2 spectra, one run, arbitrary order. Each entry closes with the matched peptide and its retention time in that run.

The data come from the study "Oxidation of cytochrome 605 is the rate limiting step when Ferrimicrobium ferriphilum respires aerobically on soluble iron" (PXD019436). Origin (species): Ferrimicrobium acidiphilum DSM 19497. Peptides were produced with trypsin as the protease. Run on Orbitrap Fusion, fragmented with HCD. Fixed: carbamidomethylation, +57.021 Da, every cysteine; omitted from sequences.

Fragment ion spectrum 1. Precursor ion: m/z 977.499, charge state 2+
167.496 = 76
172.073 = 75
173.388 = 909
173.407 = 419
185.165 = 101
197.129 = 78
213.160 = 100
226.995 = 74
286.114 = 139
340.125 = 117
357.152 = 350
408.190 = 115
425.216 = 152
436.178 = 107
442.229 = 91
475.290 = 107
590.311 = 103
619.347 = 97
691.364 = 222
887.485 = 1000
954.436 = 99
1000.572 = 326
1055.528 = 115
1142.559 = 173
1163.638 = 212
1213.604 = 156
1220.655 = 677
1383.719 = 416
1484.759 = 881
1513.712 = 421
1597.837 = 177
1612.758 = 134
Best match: GNNAITYGYLPVTDLSQK, probability 0.99
Ion assignments:
887.485 → y8
1484.759 → y13
1220.655 → y11
1383.719 → y12
357.152 → b4
1000.572 → y9
691.364 → y6
1163.638 → y10
1597.837 → y14
286.114 → b3
340.125 → b4-NH3
475.290 → y4
590.311 → y5
954.436 → b9
197.129 → PV internal
172.073 → b2
Eluted at 35.6 min

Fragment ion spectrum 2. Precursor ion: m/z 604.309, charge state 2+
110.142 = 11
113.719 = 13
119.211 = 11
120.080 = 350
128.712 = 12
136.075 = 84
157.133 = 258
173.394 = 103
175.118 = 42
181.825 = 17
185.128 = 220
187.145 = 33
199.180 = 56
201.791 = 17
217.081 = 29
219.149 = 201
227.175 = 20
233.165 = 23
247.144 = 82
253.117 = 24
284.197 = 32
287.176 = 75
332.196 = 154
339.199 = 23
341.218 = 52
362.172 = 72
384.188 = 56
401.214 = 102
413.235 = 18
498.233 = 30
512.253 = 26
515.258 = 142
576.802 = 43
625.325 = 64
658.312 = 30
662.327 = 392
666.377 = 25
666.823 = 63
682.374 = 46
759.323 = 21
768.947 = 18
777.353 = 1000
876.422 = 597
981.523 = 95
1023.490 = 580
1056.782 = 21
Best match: ALFVDFNPQ[Deamidated]R, probability 0.95
Ion assignments:
777.353 → y6
876.422 → y7
1023.490 → y8
662.327 → y5
120.080 → imm(F)
157.133 → a2
185.128 → b2
219.149 → FV-CO internal
332.196 → b3
515.258 → y4
401.214 → y3
247.144 → FV internal
362.172 → FVD internal
384.188 → y3-NH3
175.118 → y1
498.233 → y4-NH3
512.253 → y8^2
Eluted at 34.9 min